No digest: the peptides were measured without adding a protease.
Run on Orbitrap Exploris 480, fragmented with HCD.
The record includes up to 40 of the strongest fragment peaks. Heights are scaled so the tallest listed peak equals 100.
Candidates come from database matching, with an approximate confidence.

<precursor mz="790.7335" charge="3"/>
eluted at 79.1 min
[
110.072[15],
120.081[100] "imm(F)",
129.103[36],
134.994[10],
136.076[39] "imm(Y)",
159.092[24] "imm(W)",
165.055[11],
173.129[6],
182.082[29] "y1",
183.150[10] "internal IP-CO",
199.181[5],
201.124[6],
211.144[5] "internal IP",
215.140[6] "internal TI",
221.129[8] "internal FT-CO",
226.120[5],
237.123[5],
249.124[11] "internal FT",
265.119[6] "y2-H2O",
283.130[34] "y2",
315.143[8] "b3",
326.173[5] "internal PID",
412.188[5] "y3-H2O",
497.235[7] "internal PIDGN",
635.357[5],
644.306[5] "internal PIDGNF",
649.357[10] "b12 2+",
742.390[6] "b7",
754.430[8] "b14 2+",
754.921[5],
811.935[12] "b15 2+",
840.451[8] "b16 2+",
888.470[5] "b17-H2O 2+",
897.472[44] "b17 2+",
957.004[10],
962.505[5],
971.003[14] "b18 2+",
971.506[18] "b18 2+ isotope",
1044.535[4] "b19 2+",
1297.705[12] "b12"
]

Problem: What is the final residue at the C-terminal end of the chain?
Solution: Tyrosine (Y)

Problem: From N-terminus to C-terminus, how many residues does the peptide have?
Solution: The peptide is 21 residues long.

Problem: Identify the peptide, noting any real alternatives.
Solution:
- AGWADKIQGRTIPIDGNFFTY | 0.99

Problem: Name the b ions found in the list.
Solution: b3, b7, b12, b14, b15, b16, b17, b18 and b19.

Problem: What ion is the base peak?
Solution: The peak at m/z 120.081 is assigned to imm(F), which represents the immonium ion of phenylalanine.

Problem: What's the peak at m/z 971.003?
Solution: The ion at m/z 971.003 is b18 2+, corresponding to the first 18 residues (AGWADKIQGRTIPIDGNF), charge 2+.